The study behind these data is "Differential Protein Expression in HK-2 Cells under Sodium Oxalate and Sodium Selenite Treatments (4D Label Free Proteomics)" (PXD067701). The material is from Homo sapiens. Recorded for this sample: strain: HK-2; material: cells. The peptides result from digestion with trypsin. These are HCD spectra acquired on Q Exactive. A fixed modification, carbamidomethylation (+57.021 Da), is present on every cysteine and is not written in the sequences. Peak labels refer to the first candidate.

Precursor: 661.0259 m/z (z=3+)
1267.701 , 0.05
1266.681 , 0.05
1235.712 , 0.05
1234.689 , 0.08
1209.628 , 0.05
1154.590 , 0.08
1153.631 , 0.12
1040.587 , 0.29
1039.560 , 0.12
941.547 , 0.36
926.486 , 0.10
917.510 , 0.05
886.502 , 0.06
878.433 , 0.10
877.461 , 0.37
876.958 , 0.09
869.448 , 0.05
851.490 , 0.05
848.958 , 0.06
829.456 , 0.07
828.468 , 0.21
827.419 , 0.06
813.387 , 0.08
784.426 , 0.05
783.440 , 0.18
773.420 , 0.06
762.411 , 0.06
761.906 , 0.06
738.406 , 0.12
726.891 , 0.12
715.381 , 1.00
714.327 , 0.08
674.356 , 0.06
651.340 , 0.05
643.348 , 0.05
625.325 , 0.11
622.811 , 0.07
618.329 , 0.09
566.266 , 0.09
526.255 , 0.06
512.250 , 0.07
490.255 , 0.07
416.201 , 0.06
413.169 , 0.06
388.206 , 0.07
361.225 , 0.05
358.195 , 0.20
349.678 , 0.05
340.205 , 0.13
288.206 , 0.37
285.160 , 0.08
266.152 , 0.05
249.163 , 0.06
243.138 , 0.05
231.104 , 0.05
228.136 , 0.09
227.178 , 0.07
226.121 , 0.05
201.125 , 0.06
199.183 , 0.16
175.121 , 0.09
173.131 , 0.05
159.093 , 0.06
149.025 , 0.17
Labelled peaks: 175.121 is y1, 288.206 is y2, 618.329 is y5, 715.381 is y6, 358.195 is y6(2+), 828.468 is y7, 941.547 is y8, 1234.689 is y11, 726.891 is y13(2+), 783.440 is y14(2+), 848.958 is y15(2+), 877.461 is y16(2+), 228.136 is b3, 285.160 is b4, 416.201 is b5, 1266.681 is b13, 349.678 is y6-NH3(2+), 388.206 is a5, 173.131 is internal-LS-CO, 199.183 is internal-LI-CO, 201.125 is internal-LS, 226.121 is internal-PQ, 227.178 is internal-LI
Call: GGLGMLSMGHVLIPQSDLR, high
Formula: C85H145N25O25S2; Theoretical neutral mass: 1980.0285 Da; Precursor mass error: +13.8 ppm; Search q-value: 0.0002; Protein match: Pre-mRNA-processing-splicing factor 8 (PRPF8, Q6P2Q9); Observed mass: 1980.056 Da; Order not shown by the fragments: G1-L3, S7-M8, G9-V11, Q15-D17